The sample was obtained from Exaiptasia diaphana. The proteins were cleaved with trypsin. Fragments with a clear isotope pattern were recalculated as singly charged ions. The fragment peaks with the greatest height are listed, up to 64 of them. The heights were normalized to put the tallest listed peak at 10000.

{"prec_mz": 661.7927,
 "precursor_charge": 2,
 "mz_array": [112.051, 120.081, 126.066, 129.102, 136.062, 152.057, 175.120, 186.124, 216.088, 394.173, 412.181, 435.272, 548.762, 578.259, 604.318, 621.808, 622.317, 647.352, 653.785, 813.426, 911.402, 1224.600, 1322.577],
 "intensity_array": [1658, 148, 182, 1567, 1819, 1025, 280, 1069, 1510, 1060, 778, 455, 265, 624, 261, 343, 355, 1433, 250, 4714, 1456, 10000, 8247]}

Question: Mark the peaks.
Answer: 120.081 -> Imm-F, 175.120 -> y1, 394.173 -> b4-H2O, 412.181 -> b4, 435.272 -> y3, 548.762 -> y9^2, 578.259 -> b6-H3PO4, 647.352 -> y5, 813.426 -> y7-H3PO4, 911.402 -> y7, 1322.577 -> precursor

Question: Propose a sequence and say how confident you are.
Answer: (pyro)-QDGKPS(ph)PDFLR, probability 99%

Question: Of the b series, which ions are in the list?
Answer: b4.